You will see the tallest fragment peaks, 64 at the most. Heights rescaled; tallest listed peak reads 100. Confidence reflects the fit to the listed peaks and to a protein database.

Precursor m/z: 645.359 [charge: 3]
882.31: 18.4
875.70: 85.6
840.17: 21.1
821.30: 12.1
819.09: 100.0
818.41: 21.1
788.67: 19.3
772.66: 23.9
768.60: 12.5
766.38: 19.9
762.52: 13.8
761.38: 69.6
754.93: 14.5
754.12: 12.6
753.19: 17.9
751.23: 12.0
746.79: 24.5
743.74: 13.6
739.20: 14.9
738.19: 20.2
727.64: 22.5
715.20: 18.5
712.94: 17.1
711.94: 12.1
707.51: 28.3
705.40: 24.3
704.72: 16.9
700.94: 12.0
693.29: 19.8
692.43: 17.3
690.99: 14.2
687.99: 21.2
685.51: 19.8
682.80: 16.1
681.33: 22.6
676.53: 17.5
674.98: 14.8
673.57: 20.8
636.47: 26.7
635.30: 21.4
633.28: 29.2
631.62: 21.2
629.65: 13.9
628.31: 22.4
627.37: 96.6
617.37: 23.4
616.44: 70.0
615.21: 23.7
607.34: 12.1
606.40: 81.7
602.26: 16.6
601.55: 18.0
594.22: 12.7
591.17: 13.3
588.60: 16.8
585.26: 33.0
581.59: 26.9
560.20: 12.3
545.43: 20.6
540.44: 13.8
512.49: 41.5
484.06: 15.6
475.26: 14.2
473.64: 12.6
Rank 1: SPLDFLVTDKLVPNFTK
Probability correct: 99%
Next best: n/a
Mods: none; Elemental formula: C91H144N20O26; Bond coverage: 9 of 16; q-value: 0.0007; Species: Mesomycoplasma hyopneumoniae; Measured neutral mass: 1933.055 Da; Stretches of unproven order: V7-K10, P13-K17
Peak assignments:
mz,ion
560.20,b5
606.40,y5
607.34,y5 isotope
616.44,y16 3+
631.62,y11 2+
687.99,y12 2+
705.40,y6
761.38,y13 2+
818.41,y7
819.09,y14 2+
875.70,y15 2+

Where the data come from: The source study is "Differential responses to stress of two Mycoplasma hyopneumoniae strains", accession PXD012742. Species listed for the study: Mesomycoplasma hyopneumoniae J and Mesomycoplasma hyopneumoniae 7448. Sample details: strain: 7448; treatment: control (no stress). The digestion used trypsin. The instrument was LTQ Orbitrap Elite, and the fragmentation method was CID. Fragment masses are of low resolution, good to about 0.5 m/z.